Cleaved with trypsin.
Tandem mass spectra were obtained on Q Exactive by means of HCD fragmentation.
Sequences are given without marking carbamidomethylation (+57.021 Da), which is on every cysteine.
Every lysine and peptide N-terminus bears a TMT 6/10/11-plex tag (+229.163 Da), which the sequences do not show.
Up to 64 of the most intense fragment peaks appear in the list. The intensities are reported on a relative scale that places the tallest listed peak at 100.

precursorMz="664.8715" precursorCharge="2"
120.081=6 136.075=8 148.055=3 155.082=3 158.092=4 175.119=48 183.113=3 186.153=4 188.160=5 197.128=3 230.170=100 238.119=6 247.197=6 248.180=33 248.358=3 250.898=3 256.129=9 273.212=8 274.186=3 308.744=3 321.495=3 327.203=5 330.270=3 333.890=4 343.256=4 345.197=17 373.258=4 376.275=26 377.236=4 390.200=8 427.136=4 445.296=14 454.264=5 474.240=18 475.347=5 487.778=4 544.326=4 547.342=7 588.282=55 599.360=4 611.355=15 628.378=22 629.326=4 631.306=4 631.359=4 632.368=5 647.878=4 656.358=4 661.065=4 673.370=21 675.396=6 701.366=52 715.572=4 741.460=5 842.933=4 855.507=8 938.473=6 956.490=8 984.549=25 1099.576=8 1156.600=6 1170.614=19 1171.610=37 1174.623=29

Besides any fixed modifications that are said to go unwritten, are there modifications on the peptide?
The answer is no.

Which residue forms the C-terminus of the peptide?
R, that is, arginine.

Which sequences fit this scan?
DENIPGTVVR 99%

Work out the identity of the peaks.
y1	175.119
y2	274.186
y3	373.258
y6	628.378
y7	741.460
y8	855.507
y9	984.549
b1	345.197
b2	474.240
b3	588.282
b4	701.366
b7	956.490
y1-NH3	158.092
y6-NH3	611.355
b7-H2O	938.473
a4	673.370
parent-NH3^2+	656.358
PGT-H2O internal	238.119
PGT internal	256.129
PGTVV internal	454.264
intact tag	230.170

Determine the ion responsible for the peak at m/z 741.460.
It is y7 at m/z 741.460: the last 7 residues (IPGTVVR), charge 1+.

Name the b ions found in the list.
b1, b2, b3, b4 and b7.

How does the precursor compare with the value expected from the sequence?
The calculated m/z is 664.8722, so the error is -1.1 ppm.

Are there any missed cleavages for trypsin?
Count: 0.